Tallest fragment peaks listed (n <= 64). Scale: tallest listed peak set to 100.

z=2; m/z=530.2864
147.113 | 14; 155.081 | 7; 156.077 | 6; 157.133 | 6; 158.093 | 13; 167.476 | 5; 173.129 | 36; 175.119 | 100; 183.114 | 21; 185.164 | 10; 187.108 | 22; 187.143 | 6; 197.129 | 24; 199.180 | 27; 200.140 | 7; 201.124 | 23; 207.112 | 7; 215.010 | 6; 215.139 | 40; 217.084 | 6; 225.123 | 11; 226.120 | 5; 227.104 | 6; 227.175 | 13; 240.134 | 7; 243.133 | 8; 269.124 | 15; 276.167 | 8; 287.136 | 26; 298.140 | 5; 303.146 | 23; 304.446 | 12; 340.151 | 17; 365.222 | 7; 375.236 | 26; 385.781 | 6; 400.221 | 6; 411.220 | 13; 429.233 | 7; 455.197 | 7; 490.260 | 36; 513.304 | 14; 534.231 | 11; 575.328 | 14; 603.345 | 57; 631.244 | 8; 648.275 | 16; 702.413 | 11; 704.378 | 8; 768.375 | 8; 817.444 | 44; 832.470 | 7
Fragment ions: y1 +R = 175.119 | y2 +T = 276.167 | y3 +V = 375.236 | y4 +D = 490.260 | y5 +I = 603.345 | y6 +V = 702.413 | y7 +D = 817.444 | b2 +EI = 243.133 | y1-NH3 = 158.093 | y7-H2O^2 = 400.221 | b2-H2O = 225.123 | b3-H2O = 340.151 | a2 = 215.139 | VT-CO internal = 173.129 | VT-H2O internal = 183.114 | VT internal = 201.124 | IDVT internal = 429.233
Sequence: EIDVIDVTR
Posterior probability: 0.99
PTMs: none
Formula: C45H78N12O17
Monoisotopic mass: 1058.5608 Da
Precursor error: -2.4 ppm
Intensity explained: 55%
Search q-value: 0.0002
Residues whose order the peaks leave open: E1-I2

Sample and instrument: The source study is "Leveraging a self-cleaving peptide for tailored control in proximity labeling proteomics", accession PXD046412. The sample comes from Homo sapiens. Experimental condition: material: cells; extract: streptavidin pull-down of biotinylated proteins. The digestion used trypsin. Which instrument? Q Exactive HF. Charge deconvolution was applied to those fragments whose charge was readable.